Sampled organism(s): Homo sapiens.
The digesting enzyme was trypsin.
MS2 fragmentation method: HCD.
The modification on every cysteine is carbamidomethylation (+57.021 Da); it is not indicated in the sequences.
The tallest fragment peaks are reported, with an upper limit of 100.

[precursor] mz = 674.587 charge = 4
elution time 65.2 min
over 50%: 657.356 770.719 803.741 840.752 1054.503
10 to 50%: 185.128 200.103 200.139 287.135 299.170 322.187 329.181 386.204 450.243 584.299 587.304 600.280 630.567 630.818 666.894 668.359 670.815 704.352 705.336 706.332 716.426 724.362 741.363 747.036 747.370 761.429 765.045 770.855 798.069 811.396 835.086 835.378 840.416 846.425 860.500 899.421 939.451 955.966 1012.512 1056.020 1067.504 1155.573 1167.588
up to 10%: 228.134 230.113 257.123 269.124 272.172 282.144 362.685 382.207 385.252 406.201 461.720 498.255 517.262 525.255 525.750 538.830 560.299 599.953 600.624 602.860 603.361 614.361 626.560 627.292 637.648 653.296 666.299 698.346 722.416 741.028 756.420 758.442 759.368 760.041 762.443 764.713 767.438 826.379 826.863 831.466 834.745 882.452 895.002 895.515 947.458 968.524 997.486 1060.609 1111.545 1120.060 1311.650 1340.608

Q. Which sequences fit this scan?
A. SAQVAQSLLKEEASWQQSHHQFR 99%

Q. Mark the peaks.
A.
mz,ion
770.719,y19^3
803.741,y20^3
287.135,b3
835.378,y13^2
587.304,y4
899.421,y14^2
811.396,y6
200.103,int(AQ)
955.966,y15^2
704.352,y17^3
670.815,y10^2
450.243,y3
939.451,y7
706.332,y11^2
1056.020,y17^2
747.370,y18^3 isotope
200.139,int(QV-28)
1155.573,y19^2
724.362,y5
770.855,y12^2
846.425,y21^3
1067.504,y8
386.204,b4
322.187,y2
329.181,int(QSL)
1012.512,y16^2
747.036,y18^3
299.170,int(AQV)
599.953,y14^3
269.124,b3-18
627.292,y9^2
826.863,y13-17^2
525.750,y8-17^2
525.255,y8-18^2
1111.545,y18-17^2
228.134,int(QV)
362.685,y5^2
1120.060,y18^2
637.648,y15^3
826.379,y13-18^2
406.201,y6^2
947.458,y15-17^2
257.123,int(QQ)
461.720,y7-17^2
1340.608,y10
Likely interfering peptide: SSNSLVFQTLPR, 2+, precursor 674.86. Ions: y2 272.172, y5 614.361, y6 761.429, y7 860.500, y9 1060.609